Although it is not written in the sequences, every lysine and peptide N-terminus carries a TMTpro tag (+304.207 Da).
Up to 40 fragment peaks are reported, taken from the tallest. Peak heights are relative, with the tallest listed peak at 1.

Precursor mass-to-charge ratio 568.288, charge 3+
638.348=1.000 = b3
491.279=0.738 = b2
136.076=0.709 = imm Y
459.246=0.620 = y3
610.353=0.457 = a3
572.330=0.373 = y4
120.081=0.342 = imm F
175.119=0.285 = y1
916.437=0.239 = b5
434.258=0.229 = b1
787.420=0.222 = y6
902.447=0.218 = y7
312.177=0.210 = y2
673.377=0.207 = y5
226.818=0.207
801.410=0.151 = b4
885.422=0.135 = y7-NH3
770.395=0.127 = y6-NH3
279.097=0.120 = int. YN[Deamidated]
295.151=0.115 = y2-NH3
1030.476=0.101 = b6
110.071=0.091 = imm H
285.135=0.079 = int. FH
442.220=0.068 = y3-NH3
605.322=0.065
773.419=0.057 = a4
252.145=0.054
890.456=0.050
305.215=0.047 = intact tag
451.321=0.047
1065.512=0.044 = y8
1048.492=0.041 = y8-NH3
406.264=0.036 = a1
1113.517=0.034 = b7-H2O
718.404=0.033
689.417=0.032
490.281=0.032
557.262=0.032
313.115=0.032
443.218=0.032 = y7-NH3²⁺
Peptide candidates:
#1 EGFYN[Deamidated]NTIFHR (99%)
Share of listed intensity explained: 92%
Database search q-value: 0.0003
Observed mass: 1701.842 Da
Order taken from the database: none

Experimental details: Cleavage enzyme: trypsin. Acquired on Orbitrap Fusion Lumos.